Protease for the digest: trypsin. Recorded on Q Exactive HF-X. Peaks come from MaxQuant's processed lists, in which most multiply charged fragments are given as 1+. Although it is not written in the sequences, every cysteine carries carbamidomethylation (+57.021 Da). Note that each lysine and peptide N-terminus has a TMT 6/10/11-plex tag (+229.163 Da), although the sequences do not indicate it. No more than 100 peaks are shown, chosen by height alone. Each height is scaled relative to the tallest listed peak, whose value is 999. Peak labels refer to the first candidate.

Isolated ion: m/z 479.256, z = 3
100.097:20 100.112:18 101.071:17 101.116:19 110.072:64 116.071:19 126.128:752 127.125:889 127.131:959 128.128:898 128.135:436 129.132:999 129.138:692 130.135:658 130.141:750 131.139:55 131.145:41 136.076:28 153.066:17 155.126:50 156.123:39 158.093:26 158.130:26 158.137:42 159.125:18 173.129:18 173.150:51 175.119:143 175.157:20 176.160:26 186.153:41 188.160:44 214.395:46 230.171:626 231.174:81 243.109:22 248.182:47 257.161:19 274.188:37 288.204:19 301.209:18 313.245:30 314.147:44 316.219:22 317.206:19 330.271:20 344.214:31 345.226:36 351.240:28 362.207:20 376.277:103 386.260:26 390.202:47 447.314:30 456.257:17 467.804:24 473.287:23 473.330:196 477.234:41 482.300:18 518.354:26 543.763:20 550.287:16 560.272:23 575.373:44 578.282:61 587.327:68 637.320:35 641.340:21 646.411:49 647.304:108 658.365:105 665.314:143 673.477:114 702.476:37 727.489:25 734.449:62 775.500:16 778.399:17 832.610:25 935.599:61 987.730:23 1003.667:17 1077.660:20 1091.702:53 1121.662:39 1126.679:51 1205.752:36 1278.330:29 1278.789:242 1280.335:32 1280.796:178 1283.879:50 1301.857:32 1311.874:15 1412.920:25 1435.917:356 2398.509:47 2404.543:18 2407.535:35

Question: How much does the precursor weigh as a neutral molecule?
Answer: Subtract 1.00728 from the m/z and multiply the result by 3: 1434.746 Da.

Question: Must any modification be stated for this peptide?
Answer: None.

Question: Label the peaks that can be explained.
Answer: y1 175.119; y2 274.188; y3 345.226; y4 473.287; y5 587.327; y6 658.365; b1 390.202; b2 477.234; b3 578.282; b4 665.314; b5 778.399; y1-NH3 158.093; y2-NH3 257.161; y4-NH3 456.257; y6-NH3 641.340; b3-H2O 560.272; b4-H2O 647.304; a1 362.207; a3 550.287; a4 637.320; int(ANQ) 314.147; imm(Q) 101.071; cleaved tag 230.171; reporter 126.128; reporter 127.125; reporter 127.131; reporter 128.128; reporter 128.135; reporter 129.132; reporter 129.138; reporter 130.135; reporter 130.141; reporter 131.139; reporter 131.145; cleaved tag M+1 231.174

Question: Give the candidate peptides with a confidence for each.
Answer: CSTSIANQAVR
Probability correct: 99%

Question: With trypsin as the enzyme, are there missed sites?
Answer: None present.

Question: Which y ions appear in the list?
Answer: y1, y2, y3, y4, y5 and y6.